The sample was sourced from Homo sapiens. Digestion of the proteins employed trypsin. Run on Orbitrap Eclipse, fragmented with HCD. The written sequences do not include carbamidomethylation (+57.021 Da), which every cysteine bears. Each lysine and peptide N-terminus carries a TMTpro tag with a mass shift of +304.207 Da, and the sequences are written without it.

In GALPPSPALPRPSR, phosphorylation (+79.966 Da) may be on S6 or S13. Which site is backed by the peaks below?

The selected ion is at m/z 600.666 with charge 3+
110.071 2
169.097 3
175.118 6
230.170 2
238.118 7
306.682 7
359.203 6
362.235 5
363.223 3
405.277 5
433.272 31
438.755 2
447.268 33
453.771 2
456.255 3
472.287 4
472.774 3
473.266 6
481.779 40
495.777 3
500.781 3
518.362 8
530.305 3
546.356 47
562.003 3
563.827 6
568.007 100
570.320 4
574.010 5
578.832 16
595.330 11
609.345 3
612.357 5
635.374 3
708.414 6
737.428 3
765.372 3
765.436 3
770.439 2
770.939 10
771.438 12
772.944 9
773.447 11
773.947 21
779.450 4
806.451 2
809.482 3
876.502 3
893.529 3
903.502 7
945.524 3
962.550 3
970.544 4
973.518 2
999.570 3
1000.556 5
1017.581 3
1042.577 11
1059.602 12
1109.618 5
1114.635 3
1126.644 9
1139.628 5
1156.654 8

The signal assigned to y5++ at 306.682, y3+ at 359.203 and y8++ at 447.268 is compatible with S6 and not with S13. With the modification at S6, the peptide reads GALPPS[Phospho]PALPRPSR.

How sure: 0.99
What each peak is:
169.097: PA internal
175.118: y1+
306.682: y5++
359.203: y3+
362.235: b1+
363.223: y6++
405.277: a2+
433.272: b2+
438.755: y8-NH3++
447.268: y8++
481.779: y9-H3PO4++
518.362: a3+
530.305: y10-H3PO4++
546.356: b3+
568.007: precursor-H3PO4+++
578.832: y11-H3PO4++
595.330: y5-NH3+
612.357: y5+
635.374: y12-H3PO4++
708.414: y6-NH3+
779.450: y7-NH3+
809.482: b6-H3PO4+
876.502: y8-NH3+
893.529: y8+
962.550: y9-H3PO4+
1059.602: y10-H3PO4+
1156.654: y11-H3PO4+